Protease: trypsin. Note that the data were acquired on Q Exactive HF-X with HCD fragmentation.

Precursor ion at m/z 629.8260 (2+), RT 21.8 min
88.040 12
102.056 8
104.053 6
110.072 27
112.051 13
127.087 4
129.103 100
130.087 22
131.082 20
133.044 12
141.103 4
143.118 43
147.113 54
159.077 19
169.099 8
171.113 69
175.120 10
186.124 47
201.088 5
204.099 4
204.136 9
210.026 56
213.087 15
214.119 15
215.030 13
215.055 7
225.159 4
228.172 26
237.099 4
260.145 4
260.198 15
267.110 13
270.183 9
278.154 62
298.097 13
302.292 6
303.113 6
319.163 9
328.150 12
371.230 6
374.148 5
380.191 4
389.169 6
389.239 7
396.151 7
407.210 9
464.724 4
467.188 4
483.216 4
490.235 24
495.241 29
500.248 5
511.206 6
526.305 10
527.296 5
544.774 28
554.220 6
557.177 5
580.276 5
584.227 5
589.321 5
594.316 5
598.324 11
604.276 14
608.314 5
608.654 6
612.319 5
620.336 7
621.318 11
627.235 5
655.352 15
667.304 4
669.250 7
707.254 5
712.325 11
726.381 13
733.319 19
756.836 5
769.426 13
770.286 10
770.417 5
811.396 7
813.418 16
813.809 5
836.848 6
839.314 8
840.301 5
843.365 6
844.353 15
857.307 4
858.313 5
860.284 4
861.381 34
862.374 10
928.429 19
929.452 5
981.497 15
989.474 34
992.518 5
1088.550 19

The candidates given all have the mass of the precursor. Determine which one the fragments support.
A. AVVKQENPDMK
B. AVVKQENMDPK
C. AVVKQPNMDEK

A fits best. Ion matches (b and y): 15 for A, 13 for B and 10 for C.

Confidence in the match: confident, 99%
Fragment matches: 88.040 (immonium D), 102.056 (immonium E), 104.053 (immonium M), 129.103 (y1-H2O), 130.087 (y1-NH3), 143.118 (a2), 147.113 (y1), 171.113 (b2), 260.145 (y2-H2O), 270.183 (b3), 278.154 (y2), 490.235 (y4), 495.241 (y8++), 500.248 (KQEN internal), 544.774 (y9++), 594.316 (y10++), 604.276 (y5), 621.318 (precursor-NH3++), 733.319 (y6), 769.426 (b7), 843.365 (y7-H2O), 844.353 (y7-NH3), 861.381 (y7), 981.497 (b9), 989.474 (y8), 1088.550 (y9)
Likely also present: NVC(cam)HGSDSTDSAEHEIK [z=3] - 214.119 (b2), 260.198 (y2), 374.148 (b3), 389.239 (y3), 511.206 (b4), 726.381 (y6), 770.286 (b7)